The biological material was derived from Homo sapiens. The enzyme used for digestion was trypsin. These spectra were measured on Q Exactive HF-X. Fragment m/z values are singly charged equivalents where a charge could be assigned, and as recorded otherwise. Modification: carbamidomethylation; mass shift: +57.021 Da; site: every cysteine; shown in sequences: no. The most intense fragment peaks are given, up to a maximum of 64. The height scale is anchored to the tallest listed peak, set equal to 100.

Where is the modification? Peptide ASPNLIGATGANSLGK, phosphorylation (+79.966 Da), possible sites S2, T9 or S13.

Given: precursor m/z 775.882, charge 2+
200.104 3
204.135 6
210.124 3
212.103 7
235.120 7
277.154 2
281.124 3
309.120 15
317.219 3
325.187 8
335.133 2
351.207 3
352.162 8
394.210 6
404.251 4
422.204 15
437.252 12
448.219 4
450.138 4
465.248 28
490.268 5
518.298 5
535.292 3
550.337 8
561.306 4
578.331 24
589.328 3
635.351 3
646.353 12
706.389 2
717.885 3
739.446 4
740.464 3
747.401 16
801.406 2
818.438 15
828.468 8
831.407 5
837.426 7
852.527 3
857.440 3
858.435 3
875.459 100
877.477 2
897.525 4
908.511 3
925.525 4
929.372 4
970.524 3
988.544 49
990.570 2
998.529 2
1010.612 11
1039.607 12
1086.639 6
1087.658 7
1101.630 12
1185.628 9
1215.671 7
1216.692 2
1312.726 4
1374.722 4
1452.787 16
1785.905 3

The position is S2, as in AS[Phospho]PNLIGATGANSLGK. With the modification on S2 there is a fit to y8+ at 747.401, y10+ at 875.459 and y11+ at 988.544; with it on T9 there is not. Evidence: y8+ at 747.401, y10+ at 875.459 and y11+ at 988.544. Fits S2. Does not fit S13.

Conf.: very high, 99%
Peaks accounted for: 204.135: y2+, 317.219: y3+, 404.251: y4+, 518.298: y5+, 589.328: y6+, 646.353: y7+, 747.401: y8+, 818.438: y9+, 875.459: y10+, 988.544: y11+, 1101.630: y12+, 1215.671: y13+, 1312.726: y14+, 450.138: b4+, 801.406: y9-NH3+, 858.435: y10-NH3+, 352.162: b4-H3PO4+, 465.248: b5-H3PO4+, 578.331: b6-H3PO4+, 635.351: b7-H3PO4+, 706.389: b8-H3PO4+, 212.103: internal-PN, 325.187: internal-PNL